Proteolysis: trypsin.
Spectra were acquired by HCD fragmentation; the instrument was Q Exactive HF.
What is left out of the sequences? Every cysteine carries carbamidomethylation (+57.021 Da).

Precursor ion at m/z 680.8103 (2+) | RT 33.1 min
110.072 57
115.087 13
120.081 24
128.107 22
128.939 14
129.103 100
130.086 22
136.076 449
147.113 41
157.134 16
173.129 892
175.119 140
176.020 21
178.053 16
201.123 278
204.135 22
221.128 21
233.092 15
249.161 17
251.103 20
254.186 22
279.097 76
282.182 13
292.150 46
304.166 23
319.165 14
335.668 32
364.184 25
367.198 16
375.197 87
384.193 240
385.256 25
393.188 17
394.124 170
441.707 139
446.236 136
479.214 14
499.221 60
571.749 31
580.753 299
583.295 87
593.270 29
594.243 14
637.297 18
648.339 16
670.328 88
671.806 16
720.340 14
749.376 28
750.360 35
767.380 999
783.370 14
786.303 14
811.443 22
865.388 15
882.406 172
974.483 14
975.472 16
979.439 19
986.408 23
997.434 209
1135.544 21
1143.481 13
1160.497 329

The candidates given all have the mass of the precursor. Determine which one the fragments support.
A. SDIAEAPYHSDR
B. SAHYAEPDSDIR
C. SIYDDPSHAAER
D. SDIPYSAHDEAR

Candidate C. Matched b and y ions stand at 2 for A, 2 for B, 19 for C and 5 for D.

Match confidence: 99%
Fragment annotation: 110.07 = immonium H, 136.08 = immonium Y, 173.13 = a(2), 175.12 = y(1), 201.12 = b(2), 251.10 = internal YD-CO, 279.10 = internal YD, 335.67 = y(6)++, 364.18 = b(3), 375.20 = y(3), 384.19 = y(7)++, 393.19 = internal PSHA, 394.12 = internal YDD, 441.71 = y(8)++, 446.24 = y(4), 479.21 = b(4), 499.22 = y(9)++, 571.75 = y(10)-H2O++, 580.75 = y(10)++, 583.30 = y(5), 593.27 = internal PSHAAE, 594.24 = b(5), 637.30 = y(11)++, 670.33 = y(6), 671.81 = precursor-H2O++, 749.38 = y(7)-H2O, 750.36 = y(7)-NH3, 767.38 = y(7), 865.39 = y(8)-NH3, 882.41 = y(8), 997.43 = y(9), 1160.50 = y(10)